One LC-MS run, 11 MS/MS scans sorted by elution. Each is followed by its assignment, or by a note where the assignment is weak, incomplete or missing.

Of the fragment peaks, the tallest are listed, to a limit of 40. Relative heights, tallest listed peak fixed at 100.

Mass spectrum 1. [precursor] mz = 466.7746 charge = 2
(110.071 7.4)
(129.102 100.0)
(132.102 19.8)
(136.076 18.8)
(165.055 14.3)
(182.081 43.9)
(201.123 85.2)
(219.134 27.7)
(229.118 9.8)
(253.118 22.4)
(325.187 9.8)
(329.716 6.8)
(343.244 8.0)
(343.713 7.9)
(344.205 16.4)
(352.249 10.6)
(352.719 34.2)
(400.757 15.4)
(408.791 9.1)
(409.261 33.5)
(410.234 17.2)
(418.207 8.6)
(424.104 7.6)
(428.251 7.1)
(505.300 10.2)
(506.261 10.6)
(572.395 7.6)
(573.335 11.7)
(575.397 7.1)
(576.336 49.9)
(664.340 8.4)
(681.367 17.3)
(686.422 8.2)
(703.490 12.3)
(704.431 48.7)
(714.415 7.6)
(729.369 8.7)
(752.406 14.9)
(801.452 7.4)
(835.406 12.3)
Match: DLKAKSASI (95%)
Molecular formula: C40H73N11O14
Theoretical neutral mass: 931.5338 Da
Bond coverage: 6 of 8
Order not fixed by the main ion series: K5-A7
Fragment matches: y1 = 132.102, y2 = 219.134, y5 = 505.300, y6 = 576.336, y7 = 704.431, y7^2+ = 352.719, y8^2+ = 409.261, b2 = 229.118, b4 = 428.251, b7 = 714.415, b8 = 801.452, y7-H2O = 686.422, y7-H2O^2+ = 343.713, y7-NH3^2+ = 344.205, a2 = 201.123

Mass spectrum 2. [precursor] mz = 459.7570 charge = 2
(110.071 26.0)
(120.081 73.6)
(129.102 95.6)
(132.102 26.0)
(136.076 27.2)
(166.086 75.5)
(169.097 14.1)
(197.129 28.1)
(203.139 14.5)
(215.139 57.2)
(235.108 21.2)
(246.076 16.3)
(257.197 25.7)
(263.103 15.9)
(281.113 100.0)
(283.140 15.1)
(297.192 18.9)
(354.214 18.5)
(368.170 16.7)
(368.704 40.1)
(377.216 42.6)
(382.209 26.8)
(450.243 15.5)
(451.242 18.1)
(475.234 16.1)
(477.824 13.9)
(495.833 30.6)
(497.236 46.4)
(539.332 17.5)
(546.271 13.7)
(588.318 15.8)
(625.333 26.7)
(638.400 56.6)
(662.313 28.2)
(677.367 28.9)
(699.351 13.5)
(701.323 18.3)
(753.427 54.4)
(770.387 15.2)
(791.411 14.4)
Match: KKPAGGVDF (85%)
Molecular formula: C42H67N11O12
Theoretical neutral mass: 917.4971 Da
Bond coverage: 4 of 8
Order not fixed by the main ion series: P3-G6
Fragment matches: y1 = 166.086, y2 = 281.113, y7 = 662.313, b2 = 257.197, b6 = 539.332, b7 = 638.400, b8 = 753.427, b8^2+ = 377.216, y2-H2O = 263.103, b8-NH3^2+ = 368.704, parent-NH3^2+ = 451.242, int. PA = 169.097, int. PAGG = 283.140, int. KPA = 297.192, int. KPAG = 354.214, int. PAGGV = 382.209, int. PAGGVD = 497.236, imm F = 120.081

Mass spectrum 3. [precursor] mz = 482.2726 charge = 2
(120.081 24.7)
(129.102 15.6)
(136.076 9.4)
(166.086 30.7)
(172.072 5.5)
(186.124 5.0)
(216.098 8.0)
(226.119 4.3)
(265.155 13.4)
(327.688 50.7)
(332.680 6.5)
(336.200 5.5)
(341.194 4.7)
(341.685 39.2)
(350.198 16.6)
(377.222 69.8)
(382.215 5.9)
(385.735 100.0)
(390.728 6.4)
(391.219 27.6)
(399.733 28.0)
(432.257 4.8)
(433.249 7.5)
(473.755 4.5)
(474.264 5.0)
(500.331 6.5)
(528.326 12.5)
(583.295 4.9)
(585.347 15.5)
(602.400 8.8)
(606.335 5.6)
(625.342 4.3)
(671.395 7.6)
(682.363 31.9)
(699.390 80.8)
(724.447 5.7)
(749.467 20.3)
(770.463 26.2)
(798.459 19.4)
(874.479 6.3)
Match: RKSGVGNVF (80%)
Fragment matches: y1 = 166.086, y2 = 265.155, b5 = 528.326, b6 = 585.347, b7 = 699.390, b7^2+ = 350.198, b8 = 798.459, b8^2+ = 399.733, b7-NH3 = 682.363, b7-H2O^2+ = 341.194, b7-NH3^2+ = 341.685, b8-H2O^2+ = 390.728, b8-NH3^2+ = 391.219, a5 = 500.331, a7 = 671.395, a8 = 770.463, parent-NH3^2+ = 473.755, int. GN = 172.072, imm F = 120.081

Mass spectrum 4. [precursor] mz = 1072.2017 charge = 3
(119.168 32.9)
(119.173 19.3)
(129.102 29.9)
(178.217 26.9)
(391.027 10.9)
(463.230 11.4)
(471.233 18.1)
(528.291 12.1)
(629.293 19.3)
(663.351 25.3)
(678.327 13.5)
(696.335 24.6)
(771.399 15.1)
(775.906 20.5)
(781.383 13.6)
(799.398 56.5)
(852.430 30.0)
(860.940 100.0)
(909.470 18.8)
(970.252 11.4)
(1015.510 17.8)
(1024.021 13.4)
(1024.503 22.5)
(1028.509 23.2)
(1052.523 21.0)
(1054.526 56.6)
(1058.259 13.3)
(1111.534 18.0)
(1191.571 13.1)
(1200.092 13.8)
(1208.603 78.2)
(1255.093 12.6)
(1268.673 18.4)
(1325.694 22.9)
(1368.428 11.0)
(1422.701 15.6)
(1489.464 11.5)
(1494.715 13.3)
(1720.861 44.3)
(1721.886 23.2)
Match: unidentified

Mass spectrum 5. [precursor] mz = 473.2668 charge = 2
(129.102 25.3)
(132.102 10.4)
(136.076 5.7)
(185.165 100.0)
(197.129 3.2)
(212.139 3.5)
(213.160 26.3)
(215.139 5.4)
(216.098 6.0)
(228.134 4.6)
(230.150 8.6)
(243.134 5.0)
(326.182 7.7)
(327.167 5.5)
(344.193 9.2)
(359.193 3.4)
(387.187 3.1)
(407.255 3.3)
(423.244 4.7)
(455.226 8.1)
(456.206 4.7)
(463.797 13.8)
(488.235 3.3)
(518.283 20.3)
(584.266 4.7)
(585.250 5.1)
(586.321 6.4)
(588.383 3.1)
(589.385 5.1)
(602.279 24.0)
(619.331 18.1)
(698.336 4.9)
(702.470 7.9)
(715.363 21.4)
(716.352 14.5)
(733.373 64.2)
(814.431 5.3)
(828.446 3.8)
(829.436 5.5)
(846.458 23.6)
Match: VLNTKEEL (98%)
Molecular formula: C41H72N10O15
Theoretical neutral mass: 944.5179 Da
Bond coverage: 5 of 7
Order not fixed by the main ion series: K5-E7
Fragment matches: y1 = 132.102, y4 = 518.283, y5 = 619.331, y6 = 733.373, y7 = 846.458, b2 = 213.160, b7 = 814.431, y2-H2O = 243.134, y6-H2O = 715.363, y6-NH3 = 716.352, y7-H2O = 828.446, y7-NH3 = 829.436, a2 = 185.165, int. TK-H2O = 212.139, int. NT = 216.098, int. LN = 228.134, int. TK = 230.150, int. NTK-H2O = 326.182, int. NTK = 344.193, int. TKE = 359.193, int. KEE = 387.187, int. TKEE = 488.235

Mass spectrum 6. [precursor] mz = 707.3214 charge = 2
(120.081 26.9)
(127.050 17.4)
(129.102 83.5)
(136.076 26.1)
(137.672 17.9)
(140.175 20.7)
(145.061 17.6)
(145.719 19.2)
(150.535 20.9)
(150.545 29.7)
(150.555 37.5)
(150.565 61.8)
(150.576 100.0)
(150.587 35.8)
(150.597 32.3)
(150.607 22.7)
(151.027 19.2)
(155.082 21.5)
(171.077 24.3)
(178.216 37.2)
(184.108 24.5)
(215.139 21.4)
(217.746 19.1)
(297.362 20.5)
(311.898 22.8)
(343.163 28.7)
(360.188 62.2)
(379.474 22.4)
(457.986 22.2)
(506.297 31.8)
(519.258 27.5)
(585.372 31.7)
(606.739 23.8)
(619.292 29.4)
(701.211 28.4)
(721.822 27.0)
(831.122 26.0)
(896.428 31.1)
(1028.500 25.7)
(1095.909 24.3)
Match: unknown

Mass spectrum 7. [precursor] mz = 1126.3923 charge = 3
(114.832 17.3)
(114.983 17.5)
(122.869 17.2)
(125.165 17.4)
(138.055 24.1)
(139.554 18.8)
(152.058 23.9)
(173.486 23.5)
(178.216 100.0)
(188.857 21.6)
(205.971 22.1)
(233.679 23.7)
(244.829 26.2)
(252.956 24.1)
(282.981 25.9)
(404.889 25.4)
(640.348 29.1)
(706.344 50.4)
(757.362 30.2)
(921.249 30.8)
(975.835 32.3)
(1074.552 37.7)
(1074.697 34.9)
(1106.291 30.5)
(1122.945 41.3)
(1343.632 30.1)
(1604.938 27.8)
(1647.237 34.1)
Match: unidentified

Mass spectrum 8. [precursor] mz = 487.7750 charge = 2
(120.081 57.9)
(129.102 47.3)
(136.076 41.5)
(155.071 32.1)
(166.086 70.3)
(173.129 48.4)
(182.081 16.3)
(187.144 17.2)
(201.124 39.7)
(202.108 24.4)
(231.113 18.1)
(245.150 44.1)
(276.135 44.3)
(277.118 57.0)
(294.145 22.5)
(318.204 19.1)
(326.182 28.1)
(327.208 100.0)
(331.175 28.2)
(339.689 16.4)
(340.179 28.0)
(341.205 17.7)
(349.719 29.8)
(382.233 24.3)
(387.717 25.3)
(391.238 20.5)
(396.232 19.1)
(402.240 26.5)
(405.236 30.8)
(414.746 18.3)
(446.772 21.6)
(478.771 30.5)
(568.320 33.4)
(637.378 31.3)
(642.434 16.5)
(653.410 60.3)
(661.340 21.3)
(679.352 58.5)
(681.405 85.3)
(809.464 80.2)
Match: (-17.03)-QKRATIQF (75%)
Fragment matches: y1 = 166.086, y2 = 294.145, b3 = 396.232, b5 = 568.320, b6 = 681.405, b6^2+ = 341.205, b7 = 809.464, b7^2+ = 405.236, y2-H2O = 276.135, y2-NH3 = 277.118, a6 = 653.410, parent-H2O^2+ = 478.771, imm F = 120.081

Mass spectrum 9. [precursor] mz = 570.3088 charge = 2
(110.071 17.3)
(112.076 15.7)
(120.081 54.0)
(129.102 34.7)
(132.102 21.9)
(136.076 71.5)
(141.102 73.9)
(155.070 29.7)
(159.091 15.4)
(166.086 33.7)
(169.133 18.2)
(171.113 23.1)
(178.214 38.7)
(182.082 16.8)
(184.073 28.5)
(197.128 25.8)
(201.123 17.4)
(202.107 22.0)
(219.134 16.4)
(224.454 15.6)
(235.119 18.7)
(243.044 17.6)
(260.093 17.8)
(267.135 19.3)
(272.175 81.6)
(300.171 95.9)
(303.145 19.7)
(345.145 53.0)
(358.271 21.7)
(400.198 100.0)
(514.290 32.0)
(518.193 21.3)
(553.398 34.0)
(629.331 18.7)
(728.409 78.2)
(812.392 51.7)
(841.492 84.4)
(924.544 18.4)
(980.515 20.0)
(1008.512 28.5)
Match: not identified

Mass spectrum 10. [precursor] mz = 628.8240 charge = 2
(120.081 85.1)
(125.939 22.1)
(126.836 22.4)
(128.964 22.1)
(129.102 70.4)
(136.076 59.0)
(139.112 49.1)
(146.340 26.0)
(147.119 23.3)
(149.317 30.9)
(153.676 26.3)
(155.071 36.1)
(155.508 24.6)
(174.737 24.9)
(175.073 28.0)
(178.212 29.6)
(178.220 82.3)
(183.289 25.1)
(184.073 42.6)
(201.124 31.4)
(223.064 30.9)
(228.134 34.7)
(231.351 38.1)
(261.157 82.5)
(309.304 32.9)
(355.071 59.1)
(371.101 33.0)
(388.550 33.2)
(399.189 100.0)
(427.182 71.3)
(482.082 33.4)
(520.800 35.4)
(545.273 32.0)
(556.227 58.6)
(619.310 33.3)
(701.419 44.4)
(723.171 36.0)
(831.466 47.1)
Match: no confident match

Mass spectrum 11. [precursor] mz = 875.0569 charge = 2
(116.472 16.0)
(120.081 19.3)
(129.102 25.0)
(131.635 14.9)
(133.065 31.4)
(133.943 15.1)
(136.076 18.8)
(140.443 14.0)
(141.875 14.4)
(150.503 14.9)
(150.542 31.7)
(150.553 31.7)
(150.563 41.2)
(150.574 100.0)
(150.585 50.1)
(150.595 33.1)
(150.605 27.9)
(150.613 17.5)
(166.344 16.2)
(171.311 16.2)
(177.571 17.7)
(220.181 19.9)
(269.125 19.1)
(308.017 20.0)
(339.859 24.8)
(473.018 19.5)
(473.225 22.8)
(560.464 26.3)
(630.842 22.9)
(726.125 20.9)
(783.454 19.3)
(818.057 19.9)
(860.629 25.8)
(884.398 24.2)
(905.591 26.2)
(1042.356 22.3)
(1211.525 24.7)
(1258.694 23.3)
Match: no reliable match

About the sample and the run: organism=Homo sapiens. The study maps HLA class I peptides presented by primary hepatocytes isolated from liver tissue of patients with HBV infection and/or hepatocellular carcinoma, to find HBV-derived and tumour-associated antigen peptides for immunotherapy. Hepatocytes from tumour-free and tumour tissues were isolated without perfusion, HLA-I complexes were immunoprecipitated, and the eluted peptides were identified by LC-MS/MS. The peptides went into the measurement without being digested by a protease. The measurements used Orbitrap Fusion Lumos as the mass spectrometer and HCD for fragmentation.